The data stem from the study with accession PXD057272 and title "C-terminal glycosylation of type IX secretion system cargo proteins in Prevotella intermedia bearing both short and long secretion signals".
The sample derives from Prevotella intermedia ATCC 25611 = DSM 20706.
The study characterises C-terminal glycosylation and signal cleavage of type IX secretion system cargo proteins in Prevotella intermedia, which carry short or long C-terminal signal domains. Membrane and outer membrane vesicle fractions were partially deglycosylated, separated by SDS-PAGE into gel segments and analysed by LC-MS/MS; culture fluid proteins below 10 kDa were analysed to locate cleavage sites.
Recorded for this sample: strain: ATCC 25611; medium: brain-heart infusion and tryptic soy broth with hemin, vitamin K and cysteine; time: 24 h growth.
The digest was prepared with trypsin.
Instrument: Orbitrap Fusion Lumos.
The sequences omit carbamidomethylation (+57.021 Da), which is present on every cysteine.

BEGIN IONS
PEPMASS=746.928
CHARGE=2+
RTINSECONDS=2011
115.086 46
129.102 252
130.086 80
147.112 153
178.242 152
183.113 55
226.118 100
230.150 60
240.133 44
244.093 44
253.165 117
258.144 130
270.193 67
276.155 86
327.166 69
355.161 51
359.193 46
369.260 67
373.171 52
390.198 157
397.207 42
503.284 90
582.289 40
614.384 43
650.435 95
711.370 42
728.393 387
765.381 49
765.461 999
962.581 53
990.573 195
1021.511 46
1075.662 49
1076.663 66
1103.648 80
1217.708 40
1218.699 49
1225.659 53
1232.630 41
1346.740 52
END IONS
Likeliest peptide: LRVPLADPQLNEK
Certainty: 99%
Mods: none | Monoisotopic mass: 1491.8409 Da | Matched intensity: 80% | Neutral mass: 1491.841 Da
Fragment assignments: b7 at 765.46 | y6 at 728.39 | y1-18 at 129.10 | b9 at 990.57 | y3 at 390.20 | y1 at 147.11 | y2-18 at 258.14 | b2-17 at 253.17 | internal PQ at 226.12 | b6 at 650.44 | y4 at 503.28 | y2 at 276.16 | b10 at 1103.65 | y1-17 at 130.09 | b2 at 270.19 | b3 at 369.26 | a9 at 962.58 | b12 at 1346.74 | y3-17 at 373.17 | a10 at 1075.66 | internal NE at 244.09 | y6-17 at 711.37 | internal PLAD at 397.21 | b11 at 1217.71 | internal PQLNE at 582.29